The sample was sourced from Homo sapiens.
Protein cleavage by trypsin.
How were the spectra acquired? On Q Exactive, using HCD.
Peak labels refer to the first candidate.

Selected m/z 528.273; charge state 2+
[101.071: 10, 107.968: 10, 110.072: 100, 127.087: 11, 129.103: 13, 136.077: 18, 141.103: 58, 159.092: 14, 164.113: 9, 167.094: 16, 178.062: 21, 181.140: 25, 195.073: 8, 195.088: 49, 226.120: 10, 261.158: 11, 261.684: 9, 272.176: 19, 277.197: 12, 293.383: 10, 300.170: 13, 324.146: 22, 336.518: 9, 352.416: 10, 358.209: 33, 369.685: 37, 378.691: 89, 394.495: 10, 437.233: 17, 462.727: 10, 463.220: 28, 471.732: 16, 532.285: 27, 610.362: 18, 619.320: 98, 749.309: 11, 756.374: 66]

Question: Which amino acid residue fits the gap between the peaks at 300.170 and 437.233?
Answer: Observed 137.063, residue mass 137.059, matched to histidine (H).

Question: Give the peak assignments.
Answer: 181.140: y1 +R[Label:13C(6)], 532.285: y4 +STY, 619.320: y5 +S, 756.374: y6 +H, 378.691: y6 2+, 471.732: y7 2+ +W, 300.170: b2 +IW, 437.233: b3 +H, 164.113: y1-NH3, 369.685: y6-H2O 2+, 462.727: y7-H2O 2+, 463.220: y7-NH3 2+, 272.176: a2, 324.146: WH internal, 110.072: H immonium, 136.077: Y immonium, 159.092: W immonium

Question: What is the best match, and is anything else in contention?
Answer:
  IWHSSTYR[Label:13C(6)] (confidence 99%)

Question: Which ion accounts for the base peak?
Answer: m/z 110.072 corresponds to H immonium, i.e. the immonium ion of histidine.

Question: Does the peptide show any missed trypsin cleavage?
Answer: Missed sites: 0.

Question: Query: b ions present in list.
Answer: b2 and b3.